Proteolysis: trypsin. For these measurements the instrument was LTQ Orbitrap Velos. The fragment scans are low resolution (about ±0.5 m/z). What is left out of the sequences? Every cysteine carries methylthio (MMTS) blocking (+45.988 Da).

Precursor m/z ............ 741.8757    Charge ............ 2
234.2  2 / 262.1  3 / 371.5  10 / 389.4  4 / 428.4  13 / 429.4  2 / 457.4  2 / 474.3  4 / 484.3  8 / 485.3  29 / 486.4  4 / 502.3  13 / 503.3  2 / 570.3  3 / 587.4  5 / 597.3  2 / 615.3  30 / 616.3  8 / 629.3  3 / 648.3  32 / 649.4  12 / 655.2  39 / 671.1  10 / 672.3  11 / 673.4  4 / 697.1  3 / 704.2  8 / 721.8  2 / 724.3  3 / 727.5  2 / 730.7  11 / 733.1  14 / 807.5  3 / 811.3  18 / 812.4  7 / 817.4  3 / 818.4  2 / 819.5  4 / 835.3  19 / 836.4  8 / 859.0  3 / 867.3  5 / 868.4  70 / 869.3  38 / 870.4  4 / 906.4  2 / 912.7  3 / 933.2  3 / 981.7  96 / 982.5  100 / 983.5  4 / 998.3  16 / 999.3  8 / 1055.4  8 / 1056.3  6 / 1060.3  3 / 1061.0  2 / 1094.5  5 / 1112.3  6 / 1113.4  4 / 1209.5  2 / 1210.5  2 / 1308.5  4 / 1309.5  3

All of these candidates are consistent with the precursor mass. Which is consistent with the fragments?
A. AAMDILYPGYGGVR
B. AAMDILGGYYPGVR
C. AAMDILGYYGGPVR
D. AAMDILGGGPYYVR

C
Number of matched b and y ions: 9 for A, 13 for B, 19 for C and 12 for D.

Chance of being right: 0.99
Fragment assignments: y3 = 371.5, y4 = 428.4, y5 = 485.3, y6 = 648.3, y7 = 811.3, y8 = 868.4, y9 = 981.7, y12(2+) = 671.1, b5 = 502.3, b6 = 615.3, b7 = 672.3, b8 = 835.3, b9 = 998.3, b10 = 1055.4, b11 = 1112.3, b13 = 1308.5, b5-H2O = 484.3, b6-H2O = 597.3, b8-H2O = 817.4, a5 = 474.3, a6 = 587.4, a8 = 807.5, precursor-H2O(2+) = 733.1, y4 iso1 = 429.4, y5 iso1 = 486.4, b5 iso1 = 503.3, b6 iso1 = 616.3, y6 iso1 = 649.4, b7 iso1 = 673.4, y7 iso1 = 812.4, b8 iso1 = 836.4, y8 iso1 = 869.3, b9 iso1 = 999.3, b10 iso1 = 1056.3, b11 iso1 = 1113.4, b13 iso1 = 1309.5